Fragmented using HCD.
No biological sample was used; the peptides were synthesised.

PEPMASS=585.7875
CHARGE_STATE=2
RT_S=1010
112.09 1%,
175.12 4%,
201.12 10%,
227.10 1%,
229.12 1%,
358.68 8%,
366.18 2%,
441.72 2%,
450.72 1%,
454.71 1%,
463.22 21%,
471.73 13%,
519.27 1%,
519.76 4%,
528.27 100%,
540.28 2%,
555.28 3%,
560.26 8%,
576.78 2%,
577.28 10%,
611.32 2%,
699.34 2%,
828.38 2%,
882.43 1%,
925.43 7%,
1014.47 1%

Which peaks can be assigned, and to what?
mz,ion
175.12,y1
560.26,y4
358.68,y5^2
471.73,y7^2
528.27,y8^2
229.12,b2
611.32,b5
699.34,y5-17
828.38,y6-17
925.43,y7-17
463.22,y7-17^2
519.27,y8-18^2
519.76,y8-17^2
201.12,a2
576.78,precursor-18^2
577.28,precursor-17^2
227.10,int PE
112.09,imm. R-17

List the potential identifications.
  DLPERPQC(+57.02)R	0.99